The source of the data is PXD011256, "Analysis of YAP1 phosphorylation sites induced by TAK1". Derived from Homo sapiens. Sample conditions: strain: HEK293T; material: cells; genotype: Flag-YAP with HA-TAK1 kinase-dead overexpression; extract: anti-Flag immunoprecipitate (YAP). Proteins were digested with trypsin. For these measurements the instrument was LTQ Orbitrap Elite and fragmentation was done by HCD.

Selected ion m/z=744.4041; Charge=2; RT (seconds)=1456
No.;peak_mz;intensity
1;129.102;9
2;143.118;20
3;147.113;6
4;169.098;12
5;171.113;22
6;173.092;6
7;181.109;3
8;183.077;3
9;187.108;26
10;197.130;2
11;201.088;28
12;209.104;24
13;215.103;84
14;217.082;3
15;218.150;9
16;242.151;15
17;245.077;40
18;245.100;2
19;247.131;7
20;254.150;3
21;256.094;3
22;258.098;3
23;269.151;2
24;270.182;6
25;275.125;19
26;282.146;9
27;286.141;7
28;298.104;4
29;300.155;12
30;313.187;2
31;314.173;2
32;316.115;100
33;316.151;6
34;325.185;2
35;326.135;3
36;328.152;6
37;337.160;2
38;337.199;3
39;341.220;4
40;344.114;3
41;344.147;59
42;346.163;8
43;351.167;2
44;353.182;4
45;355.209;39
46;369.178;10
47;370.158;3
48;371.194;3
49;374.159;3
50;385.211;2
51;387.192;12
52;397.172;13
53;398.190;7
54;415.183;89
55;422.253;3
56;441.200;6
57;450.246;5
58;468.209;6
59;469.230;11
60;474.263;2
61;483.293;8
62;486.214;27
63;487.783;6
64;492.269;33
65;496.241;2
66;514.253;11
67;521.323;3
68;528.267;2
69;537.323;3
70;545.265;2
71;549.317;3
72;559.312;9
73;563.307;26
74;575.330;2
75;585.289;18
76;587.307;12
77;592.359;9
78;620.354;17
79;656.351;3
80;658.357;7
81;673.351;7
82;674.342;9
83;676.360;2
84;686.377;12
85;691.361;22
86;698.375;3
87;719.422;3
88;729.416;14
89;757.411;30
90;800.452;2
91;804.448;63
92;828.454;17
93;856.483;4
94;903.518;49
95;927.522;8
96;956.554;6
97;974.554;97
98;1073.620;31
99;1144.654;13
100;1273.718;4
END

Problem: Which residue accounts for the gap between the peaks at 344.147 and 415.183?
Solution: The interval measures 71.036 and matches alanine (A), residue mass 71.037.

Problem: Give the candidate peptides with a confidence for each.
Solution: VDEAVAVLQAHHAK
Estimated confidence: very strong
Could also be: none found

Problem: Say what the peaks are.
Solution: 129.102 (y_1-H2O), 143.118 (int(AV-CO)), 147.113 (y_1), 171.113 (int(AV)), 173.092 (int(EA-CO)), 181.109 (int(AH-CO)), 183.077 (int(EA-H2O)), 187.108 (a_2), 201.088 (int(EA)), 209.104 (int(AH)), 215.103 (b_2), 217.082 (int(DE-CO)), 218.150 (y_2), 242.151 (int(LQ)), 245.077 (int(DE)), 247.131 (int(HH-CO)), 270.182 (int(VAV)), 275.125 (int(HH)), 282.146 (int(EAV-H2O)), 298.104 (int(DEA-H2O)), 300.155 (int(EAV)), 313.187 (int(LQA)), 316.115 (int(DEA)), 316.151 (a_3), 326.135 (b_3-H2O), 337.160 (int(QAH)), 337.199 (y_3-H2O), 341.220 (int(VLQ)), 344.147 (b_3), 346.163 (int(AHH)), 355.209 (y_3), 371.194 (int(EAVA)), 397.172 (b_4-H2O), 415.183 (b_4), 450.246 (int(LQAH)), 487.783 (y_9++), 492.269 (y_4), 496.241 (b_5-H2O), 514.253 (b_5), 563.307 (y_5), 585.289 (b_6), 674.342 (y_6-NH3), 691.361 (y_6), 804.448 (y_7), 903.518 (y_8), 974.554 (y_9), 1073.620 (y_10), 1144.654 (y_11)

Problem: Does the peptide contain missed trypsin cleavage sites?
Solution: It has none.

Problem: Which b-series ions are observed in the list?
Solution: b2, b3, b4, b5 and b6.

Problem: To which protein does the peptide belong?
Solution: Polyadenylate-binding protein 4 (PABPC4, Q13310), residues 616 to 629.

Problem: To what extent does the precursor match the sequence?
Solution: m/z (calc) = 744.4019; error = +3.0 ppm.